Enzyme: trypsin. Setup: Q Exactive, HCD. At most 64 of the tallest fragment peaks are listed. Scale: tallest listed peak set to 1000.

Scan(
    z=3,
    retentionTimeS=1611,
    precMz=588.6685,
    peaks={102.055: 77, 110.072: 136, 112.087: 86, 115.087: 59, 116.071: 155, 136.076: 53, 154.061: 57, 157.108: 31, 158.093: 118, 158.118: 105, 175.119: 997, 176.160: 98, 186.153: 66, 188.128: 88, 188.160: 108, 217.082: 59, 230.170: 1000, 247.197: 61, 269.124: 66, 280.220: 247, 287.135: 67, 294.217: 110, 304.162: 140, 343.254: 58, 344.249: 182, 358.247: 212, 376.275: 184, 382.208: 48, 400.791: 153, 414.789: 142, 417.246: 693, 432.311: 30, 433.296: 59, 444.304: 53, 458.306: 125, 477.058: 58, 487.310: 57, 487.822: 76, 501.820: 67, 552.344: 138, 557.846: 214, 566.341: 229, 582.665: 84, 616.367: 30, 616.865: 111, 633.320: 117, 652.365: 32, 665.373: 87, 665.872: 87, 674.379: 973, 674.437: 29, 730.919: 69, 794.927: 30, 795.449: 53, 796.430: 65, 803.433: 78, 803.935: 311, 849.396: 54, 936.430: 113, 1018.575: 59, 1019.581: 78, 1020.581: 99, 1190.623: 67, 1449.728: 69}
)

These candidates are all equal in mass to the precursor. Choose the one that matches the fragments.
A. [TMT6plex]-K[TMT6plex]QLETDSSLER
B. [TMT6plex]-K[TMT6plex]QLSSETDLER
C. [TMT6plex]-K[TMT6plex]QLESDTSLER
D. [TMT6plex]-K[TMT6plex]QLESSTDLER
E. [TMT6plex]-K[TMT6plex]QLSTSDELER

Option B, [TMT6plex]-K[TMT6plex]QLSSETDLER.

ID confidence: 99%
Fragment ions:
- tag ion, 230.170
- y1, 175.119
- b8^2, 674.379
- y3, 417.246
- b6^2, 566.341
- b2^2, 358.247
- b3^2, 414.789
- y2, 304.162
- b4^2, 458.306
- y1-NH3, 158.093
- y5, 633.320
- y8, 936.430
- b7^2, 616.865
- b1^2, 294.217
- b8-NH3^2, 665.872
- b8-H2O^2, 665.373
- imm R-NH3, 112.087
- precursor-H2O^3, 582.665
- imm E, 102.055
- b9^2, 730.919
- y2-NH3, 287.135
- b5^2, 501.820
- internal SE, 217.082
- y7, 849.396
- b10^2, 795.449
- y1-H2O, 157.108